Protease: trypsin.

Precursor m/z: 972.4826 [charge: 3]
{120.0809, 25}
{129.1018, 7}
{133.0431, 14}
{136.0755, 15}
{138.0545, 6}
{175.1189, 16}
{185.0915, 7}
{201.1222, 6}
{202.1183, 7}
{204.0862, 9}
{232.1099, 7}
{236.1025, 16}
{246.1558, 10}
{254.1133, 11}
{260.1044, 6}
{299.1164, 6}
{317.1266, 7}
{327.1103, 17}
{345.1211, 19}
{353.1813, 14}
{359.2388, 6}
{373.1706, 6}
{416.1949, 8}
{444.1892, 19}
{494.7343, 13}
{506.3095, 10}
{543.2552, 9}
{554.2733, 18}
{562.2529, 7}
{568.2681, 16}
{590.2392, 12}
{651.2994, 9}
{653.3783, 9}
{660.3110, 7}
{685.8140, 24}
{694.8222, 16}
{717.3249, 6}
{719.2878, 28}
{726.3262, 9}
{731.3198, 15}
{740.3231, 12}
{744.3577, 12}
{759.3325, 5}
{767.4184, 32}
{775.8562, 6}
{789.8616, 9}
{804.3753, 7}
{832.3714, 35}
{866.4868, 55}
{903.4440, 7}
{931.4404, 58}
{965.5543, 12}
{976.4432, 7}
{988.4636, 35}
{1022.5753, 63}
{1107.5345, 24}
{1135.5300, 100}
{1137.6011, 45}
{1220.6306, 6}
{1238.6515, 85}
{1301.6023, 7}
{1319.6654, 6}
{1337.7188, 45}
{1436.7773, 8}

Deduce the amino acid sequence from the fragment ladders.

Charge 3+ and m/z 972.4826 put the neutral mass of the precursor at 2914.426 Da.

For the y series, read from the C-terminus and start from water plus a proton (19.018):
y1 175.1189: +156.1011 = R
y2 246.1558: +71.0369 = A
y3 359.2388: +113.0830 = L/I
y4 506.3095: +147.0707 = F
y5 653.3783: +147.0688 = F
y6 767.4184: +114.0401 = N
y7 866.4868: +99.0684 = V
y8 965.5543: +99.0675 = V
y9 1022.5753: +57.0210 = G
y10 1137.6011: +115.0258 = D
y11 1238.6515: +101.0504 = T
y12 1337.7188: +99.0673 = V
y13 1436.7773: +99.0585 = V
Going from the last y ion to the whole peptide (MH+): 1478.66 = a gap of unknown composition

Starting from a proton (1.007), the b series reads from the N-terminus:
b(n) 719.2878: +718.2805 = a gap of unknown composition
b(n) 832.3714: +113.0836 = L/I
b(n) 931.4404: +99.0690 = V
b(n) 988.4636: +57.0232 = G
b(n) 1135.5300: +147.0664 = F

Across the two ladders, b 1135.5300 to the complement of y 1436.7773: 344.13 = a gap of unknown composition

Putting the steps together: [718.2805 Da]LVGF[344.13 Da]VVTDGVVNFFLAR. This is not a full sequence. I and L are not distinguished.

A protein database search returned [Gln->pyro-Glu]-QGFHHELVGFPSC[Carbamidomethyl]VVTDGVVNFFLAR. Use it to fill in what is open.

[Gln->pyro-Glu]-QGFHHE weighs 718.282, for the gap of 718.2805.
PSC[Carbamidomethyl] weighs 344.115, for the gap of 344.13.
Peptide mass: 2914.422 Da (calculated).

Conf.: 0.99
Peak assignments:
m/z 175.1189: y1
m/z 246.1558: y2
m/z 359.2388: y3
m/z 506.3095: y4
m/z 653.3783: y5
m/z 767.4184: y6
m/z 866.4868: y7
m/z 965.5543: y8
m/z 1022.5753: y9
m/z 1137.6011: y10
m/z 1238.6515: y11
m/z 1337.7188: y12
m/z 1436.7773: y13
m/z 719.2878: b6
m/z 832.3714: b7
m/z 931.4404: b8
m/z 988.4636: b9
m/z 494.7343: b9++
m/z 1135.5300: b10
m/z 568.2681: b10++
m/z 660.3110: b12++
m/z 740.3231: b13++
m/z 789.8616: b14++
m/z 1220.6306: y11-H2O
m/z 1301.6023: b12-H2O
m/z 651.2994: b12-H2O++
m/z 731.3198: b13-H2O++
m/z 804.3753: a7
m/z 903.4440: a8
m/z 1107.5345: a10
m/z 185.0915: PS internal
m/z 201.1222: VT internal
m/z 232.1099: C[Carbamidomethyl]V-CO internal
m/z 260.1044: C[Carbamidomethyl]V internal
m/z 327.1103: PSC[Carbamidomethyl]-H2O internal
m/z 345.1211: PSC[Carbamidomethyl] internal
m/z 373.1706: VTDG internal
m/z 444.1892: PSC[Carbamidomethyl]V internal
m/z 543.2552: PSC[Carbamidomethyl]VV internal
m/z 120.0809: imm(F)
m/z 133.0431: imm(C(cam))